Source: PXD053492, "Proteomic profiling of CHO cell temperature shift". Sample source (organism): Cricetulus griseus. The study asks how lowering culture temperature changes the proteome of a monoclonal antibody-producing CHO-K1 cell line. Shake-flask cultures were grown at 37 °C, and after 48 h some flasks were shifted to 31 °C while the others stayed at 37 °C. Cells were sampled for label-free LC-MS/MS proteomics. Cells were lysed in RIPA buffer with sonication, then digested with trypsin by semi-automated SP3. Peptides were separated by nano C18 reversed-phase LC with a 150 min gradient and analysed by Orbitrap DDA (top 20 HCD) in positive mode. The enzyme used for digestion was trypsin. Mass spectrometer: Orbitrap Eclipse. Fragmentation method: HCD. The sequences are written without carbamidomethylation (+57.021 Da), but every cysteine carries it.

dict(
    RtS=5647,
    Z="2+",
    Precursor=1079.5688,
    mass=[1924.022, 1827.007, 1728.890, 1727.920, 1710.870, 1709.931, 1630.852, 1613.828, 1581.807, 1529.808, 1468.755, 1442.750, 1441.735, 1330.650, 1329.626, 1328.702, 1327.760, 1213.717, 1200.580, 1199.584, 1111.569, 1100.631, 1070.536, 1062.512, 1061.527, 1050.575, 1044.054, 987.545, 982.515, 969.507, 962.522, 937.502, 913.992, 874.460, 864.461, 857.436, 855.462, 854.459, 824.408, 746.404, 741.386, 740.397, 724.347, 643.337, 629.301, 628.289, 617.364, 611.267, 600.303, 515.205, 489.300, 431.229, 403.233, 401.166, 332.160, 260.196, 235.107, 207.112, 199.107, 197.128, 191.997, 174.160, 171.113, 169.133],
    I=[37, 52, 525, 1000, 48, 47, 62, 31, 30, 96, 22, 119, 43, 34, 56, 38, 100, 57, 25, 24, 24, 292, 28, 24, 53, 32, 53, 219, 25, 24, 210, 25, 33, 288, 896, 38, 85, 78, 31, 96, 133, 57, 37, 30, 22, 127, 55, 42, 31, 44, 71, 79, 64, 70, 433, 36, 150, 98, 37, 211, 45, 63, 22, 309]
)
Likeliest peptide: AYPVPTSDNILIQEQTQLK
Confidence in the match: confident
Mods: none | Elemental formula: C96H156N24O32 | Theoretical neutral mass: 2157.1317 Da | Precursor error: -4.0 ppm | Bonds covered: 15 of 18 | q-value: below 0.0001 | Protein: Isoleucine--tRNA ligase, cytoplasmic (Iars1, G3HP24) | Organism: Cricetulus griseus | Observed mass: 2157.123 Da | Residues the ladder does not order: S7-D8, T16-Q17, L18-K19
Explained peaks: int(PV-CO) 169.13 | int(PT-CO) 171.11 | int(PV) 197.13 | int(PT) 199.11 | a2 207.11 | b2 235.11 | y2 260.20 | b3 332.16 | int(PTSD) 401.17 | a4 403.23 | b4 431.23 | y4 489.30 | int(PTSDN) 515.21 | y5 617.36 | int(PTSDNI) 628.29 | y6 746.40 | y15-H2O 2+ 855.46 | y7-NH3 857.44 | y15 2+ 864.46 | y7 874.46 | y16 2+ 913.99 | y17 2+ 962.52 | y8 987.55 | y18 2+ 1044.05 | y9 1100.63 | y10 1213.72 | y11 1327.76 | y13 1529.81 | y14-NH3 1613.83 | y14 1630.85 | y15-NH3 1710.87 | y15 1727.92 | y16 1827.01 | y17 1924.02